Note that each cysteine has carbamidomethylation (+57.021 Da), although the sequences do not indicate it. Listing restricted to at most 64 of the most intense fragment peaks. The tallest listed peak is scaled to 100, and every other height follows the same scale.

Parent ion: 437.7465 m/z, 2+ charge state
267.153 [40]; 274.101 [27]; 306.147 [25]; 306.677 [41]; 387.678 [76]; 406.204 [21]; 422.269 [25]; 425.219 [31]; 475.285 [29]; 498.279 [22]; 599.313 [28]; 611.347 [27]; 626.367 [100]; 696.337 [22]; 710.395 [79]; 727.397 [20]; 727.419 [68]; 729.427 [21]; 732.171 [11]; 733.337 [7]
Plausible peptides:
* FTGFFKK [very high, 98%]
Modifications: none | Molecular formula: C45H63N9O9 | Theoretical neutral mass: 873.4749 Da | Precursor mass error: +4.1 ppm | Explained intensity: 41% | Bonds covered: 4 of 6 | Source protein: Hypothetical lipoprotein (Fjoh_1407, A5FK33) | Organism: Flavobacterium johnsoniae | Neutral mass: 873.478 Da
Annotation: {"b3": 306.147, "y3": 422.269, "y5": 626.367, "y6-NH3": 710.395, "y6": 727.419}

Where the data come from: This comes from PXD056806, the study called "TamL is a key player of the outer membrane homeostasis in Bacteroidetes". Organism: Flavobacterium johnsoniae. The sample: medium: CYE medium. The protease used was trypsin. Instrument = timsTOF Pro.